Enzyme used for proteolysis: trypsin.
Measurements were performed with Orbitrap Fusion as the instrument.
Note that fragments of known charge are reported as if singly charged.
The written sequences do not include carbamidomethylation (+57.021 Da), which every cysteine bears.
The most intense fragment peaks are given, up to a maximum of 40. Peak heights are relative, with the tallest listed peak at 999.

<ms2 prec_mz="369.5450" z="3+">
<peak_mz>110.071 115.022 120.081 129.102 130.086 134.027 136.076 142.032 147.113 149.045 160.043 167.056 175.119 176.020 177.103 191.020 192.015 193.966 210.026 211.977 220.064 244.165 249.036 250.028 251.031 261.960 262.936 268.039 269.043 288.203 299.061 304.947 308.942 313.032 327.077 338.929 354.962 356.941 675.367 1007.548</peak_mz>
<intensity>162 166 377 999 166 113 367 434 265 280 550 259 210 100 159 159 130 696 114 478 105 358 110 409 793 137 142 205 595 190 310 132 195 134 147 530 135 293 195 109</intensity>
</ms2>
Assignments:
mz,ion
147.113,y1
675.367,y6
1007.548,y9
130.086,y1-NH3
129.102,a2
120.081,immonium F
Hits:
- VGFKVEDGKK, probability 90%
Modifications: none | Molecular formula: C50H83N13O15 | Backbone bonds with an ion: 3 of 9 | Observed mass: 1105.613 Da | Stretches of unproven order: G2-K4, V5-K9